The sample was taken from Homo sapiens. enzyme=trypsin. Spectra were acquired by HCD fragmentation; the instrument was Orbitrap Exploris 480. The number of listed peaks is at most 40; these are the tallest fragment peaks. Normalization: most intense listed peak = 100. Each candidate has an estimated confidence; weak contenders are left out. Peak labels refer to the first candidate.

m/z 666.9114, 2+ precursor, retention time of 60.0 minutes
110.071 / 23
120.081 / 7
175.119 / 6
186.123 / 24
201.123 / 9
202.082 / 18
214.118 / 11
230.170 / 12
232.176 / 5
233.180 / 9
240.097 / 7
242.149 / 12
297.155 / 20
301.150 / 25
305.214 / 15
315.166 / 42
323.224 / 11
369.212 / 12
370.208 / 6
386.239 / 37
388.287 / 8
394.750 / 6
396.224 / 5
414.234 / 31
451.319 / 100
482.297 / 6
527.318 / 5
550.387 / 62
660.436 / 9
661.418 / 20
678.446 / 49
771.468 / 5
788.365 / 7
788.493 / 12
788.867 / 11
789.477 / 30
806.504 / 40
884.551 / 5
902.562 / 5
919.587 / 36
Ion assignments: int(NV-CO) (186.123); b(2) (201.123); int(SN) (202.082); int(NV) (214.118); int(LQ) (242.149); b(3)-H2O (297.155); int(SNV) (301.150); intact tag (305.214); b(3) (315.166); int(LQQ) (370.208); a(4) (386.239); b(4)-H2O (396.224); b(4) (414.234); y(1) (451.319); b(5) (527.318); y(2) (550.387); y(3)-H2O (660.436); y(3)-NH3 (661.418); y(3) (678.446); y(4)-H2O (788.493); y(4)-NH3 (789.477); y(4) (806.504); y(5)-NH3 (902.562); y(5) (919.587)
Candidate sequences: {"LSNVLQQVK(tmtpro)": "firm"}
Chemical formula: C53[13C]7H106N14[15N]2O17
Matched intensity: 82%
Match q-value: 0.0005
From protein: Apolipoprotein B-100 (APOB, P04114)
Position in protein: 2377-2385
Protein's organism: Homo sapiens